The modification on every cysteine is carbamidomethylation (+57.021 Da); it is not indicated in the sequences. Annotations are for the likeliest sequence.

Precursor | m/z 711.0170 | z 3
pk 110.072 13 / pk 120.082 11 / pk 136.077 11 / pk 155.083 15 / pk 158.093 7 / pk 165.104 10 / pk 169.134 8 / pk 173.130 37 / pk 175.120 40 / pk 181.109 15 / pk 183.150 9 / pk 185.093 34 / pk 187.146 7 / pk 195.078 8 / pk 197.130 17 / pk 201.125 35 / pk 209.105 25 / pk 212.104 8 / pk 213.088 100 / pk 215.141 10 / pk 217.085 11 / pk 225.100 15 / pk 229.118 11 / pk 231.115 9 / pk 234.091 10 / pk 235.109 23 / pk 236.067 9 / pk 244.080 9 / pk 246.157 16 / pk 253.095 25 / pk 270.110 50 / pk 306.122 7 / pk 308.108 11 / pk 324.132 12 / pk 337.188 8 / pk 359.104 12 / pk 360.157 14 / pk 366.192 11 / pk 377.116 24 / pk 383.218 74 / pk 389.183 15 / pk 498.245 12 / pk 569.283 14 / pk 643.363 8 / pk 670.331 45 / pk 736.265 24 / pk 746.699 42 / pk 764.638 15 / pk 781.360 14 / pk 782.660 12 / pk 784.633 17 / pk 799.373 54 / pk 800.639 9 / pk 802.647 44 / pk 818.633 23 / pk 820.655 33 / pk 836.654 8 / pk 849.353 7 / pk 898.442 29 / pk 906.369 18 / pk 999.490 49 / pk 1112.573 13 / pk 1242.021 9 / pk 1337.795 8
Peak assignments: y(1) = 175.120; y(2) = 246.157; y(3) = 383.218; y(4) = 498.245; y(5) = 569.283; y(6) = 670.331; y(7) = 799.373; y(8) = 898.442; y(9) = 999.490; y(10) = 1112.573; b(8) = 906.369; y(1)-NH3 = 158.093; y(3)-NH3 = 366.192; y(7)-H2O = 781.360; int GPD = 270.110; int ADH = 324.132; int CTD-H2O = 359.104; int PDF = 360.157; int CTD = 377.116; int PDFCTD = 736.265; immonium H = 110.072; immonium F = 120.082
First choice: LGPDFCTDIITVETADHAR, high
Modifications: only the fixed ones | Molecular formula: C91H143N25O32S | Precursor error: +11.3 ppm | Share of listed intensity explained: 43% | Cleavages seen: 11 of 18 | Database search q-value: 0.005

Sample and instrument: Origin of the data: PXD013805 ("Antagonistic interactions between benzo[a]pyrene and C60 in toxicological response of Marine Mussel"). This one is from Mytilus galloprovincialis. Protein cleavage by trypsin. Spectra were acquired on LTQ Orbitrap Velos.